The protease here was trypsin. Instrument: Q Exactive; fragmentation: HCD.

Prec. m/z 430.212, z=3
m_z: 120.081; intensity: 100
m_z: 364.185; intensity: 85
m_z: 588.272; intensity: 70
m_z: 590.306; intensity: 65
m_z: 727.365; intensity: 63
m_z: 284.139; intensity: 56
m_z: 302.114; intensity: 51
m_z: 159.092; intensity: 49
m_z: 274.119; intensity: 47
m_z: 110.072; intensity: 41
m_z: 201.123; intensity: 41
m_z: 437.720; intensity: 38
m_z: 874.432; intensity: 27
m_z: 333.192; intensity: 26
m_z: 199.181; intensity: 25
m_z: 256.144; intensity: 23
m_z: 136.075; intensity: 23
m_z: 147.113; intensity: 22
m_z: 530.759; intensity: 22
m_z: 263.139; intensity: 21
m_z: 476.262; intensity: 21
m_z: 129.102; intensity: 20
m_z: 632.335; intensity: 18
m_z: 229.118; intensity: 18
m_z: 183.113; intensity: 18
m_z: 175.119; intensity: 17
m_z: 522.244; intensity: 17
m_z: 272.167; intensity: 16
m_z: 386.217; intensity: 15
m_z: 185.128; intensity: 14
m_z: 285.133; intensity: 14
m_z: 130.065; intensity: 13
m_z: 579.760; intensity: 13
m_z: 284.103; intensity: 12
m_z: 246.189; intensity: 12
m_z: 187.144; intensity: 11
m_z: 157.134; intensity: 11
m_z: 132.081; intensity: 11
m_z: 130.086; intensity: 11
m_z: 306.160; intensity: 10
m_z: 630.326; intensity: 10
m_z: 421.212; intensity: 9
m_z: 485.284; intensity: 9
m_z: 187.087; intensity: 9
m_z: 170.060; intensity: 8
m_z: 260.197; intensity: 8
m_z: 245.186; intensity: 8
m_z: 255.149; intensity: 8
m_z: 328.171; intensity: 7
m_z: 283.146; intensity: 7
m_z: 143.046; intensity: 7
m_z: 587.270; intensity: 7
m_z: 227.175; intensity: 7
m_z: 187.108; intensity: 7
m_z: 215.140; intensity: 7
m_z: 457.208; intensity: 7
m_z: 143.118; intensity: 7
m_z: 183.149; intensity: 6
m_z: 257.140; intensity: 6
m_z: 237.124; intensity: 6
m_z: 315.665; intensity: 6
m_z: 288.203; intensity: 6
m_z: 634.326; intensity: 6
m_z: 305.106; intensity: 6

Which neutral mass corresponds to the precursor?
Multiplying (m/z − 1.00728) by 3 gives a neutral mass of 1287.614 Da.

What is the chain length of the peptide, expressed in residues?
Residues: 10.

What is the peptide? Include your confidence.
IDWFHNGRPF
ID confidence: 99%

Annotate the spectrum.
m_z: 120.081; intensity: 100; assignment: F immonium
m_z: 364.185; intensity: 85; assignment: y6^2
m_z: 588.272; intensity: 70; assignment: y9^2
m_z: 590.306; intensity: 65; assignment: y5
m_z: 727.365; intensity: 63; assignment: y6
m_z: 284.139; intensity: 56; assignment: ?
m_z: 302.114; intensity: 51; assignment: int DW
m_z: 159.092; intensity: 49; assignment: W immonium
m_z: 274.119; intensity: 47; assignment: int DW-CO
m_z: 110.072; intensity: 41; assignment: H immonium
m_z: 201.123; intensity: 41; assignment: a2
m_z: 437.720; intensity: 38; assignment: y7^2
m_z: 874.432; intensity: 27; assignment: y7
m_z: 333.192; intensity: 26; assignment: ?
m_z: 199.181; intensity: 25; assignment: ?
m_z: 256.144; intensity: 23; assignment: ?
m_z: 136.075; intensity: 23; assignment: ?
m_z: 147.113; intensity: 22; assignment: ?
m_z: 530.759; intensity: 22; assignment: y8^2
m_z: 263.139; intensity: 21; assignment: y2
m_z: 476.262; intensity: 21; assignment: y4
m_z: 129.102; intensity: 20; assignment: ?
m_z: 632.335; intensity: 18; assignment: ?
m_z: 229.118; intensity: 18; assignment: b2
m_z: 183.113; intensity: 18; assignment: ?
m_z: 175.119; intensity: 17; assignment: ?
m_z: 522.244; intensity: 17; assignment: y8-NH3^2
m_z: 272.167; intensity: 16; assignment: ?
m_z: 386.217; intensity: 15; assignment: ?
m_z: 185.128; intensity: 14; assignment: ?
m_z: 285.133; intensity: 14; assignment: int FH
m_z: 130.065; intensity: 13; assignment: ?
m_z: 579.760; intensity: 13; assignment: y9-NH3^2
m_z: 284.103; intensity: 12; assignment: ?
m_z: 246.189; intensity: 12; assignment: ?
m_z: 187.144; intensity: 11; assignment: ?
m_z: 157.134; intensity: 11; assignment: ?
m_z: 132.081; intensity: 11; assignment: ?
m_z: 130.086; intensity: 11; assignment: ?
m_z: 306.160; intensity: 10; assignment: ?
m_z: 630.326; intensity: 10; assignment: ?
m_z: 421.212; intensity: 9; assignment: ?
m_z: 485.284; intensity: 9; assignment: ?
m_z: 187.087; intensity: 9; assignment: ?
m_z: 170.060; intensity: 8; assignment: ?
m_z: 260.197; intensity: 8; assignment: ?
m_z: 245.186; intensity: 8; assignment: ?
m_z: 255.149; intensity: 8; assignment: ?
m_z: 328.171; intensity: 7; assignment: int NGR
m_z: 283.146; intensity: 7; assignment: ?
m_z: 143.046; intensity: 7; assignment: ?
m_z: 587.270; intensity: 7; assignment: ?
m_z: 227.175; intensity: 7; assignment: ?
m_z: 187.108; intensity: 7; assignment: ?
m_z: 215.140; intensity: 7; assignment: ?
m_z: 457.208; intensity: 7; assignment: ?
m_z: 143.118; intensity: 7; assignment: ?
m_z: 183.149; intensity: 6; assignment: ?
m_z: 257.140; intensity: 6; assignment: int FH-CO
m_z: 237.124; intensity: 6; assignment: ?
m_z: 315.665; intensity: 6; assignment: ?
m_z: 288.203; intensity: 6; assignment: ?
m_z: 634.326; intensity: 6; assignment: ?
m_z: 305.106; intensity: 6; assignment: ?

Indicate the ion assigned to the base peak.
The ion F immonium accounts for m/z 120.081: the immonium ion of phenylalanine.

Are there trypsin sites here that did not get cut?
Count: 0.

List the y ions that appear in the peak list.
y2, y4, y5, y6, y7, y8 and y9.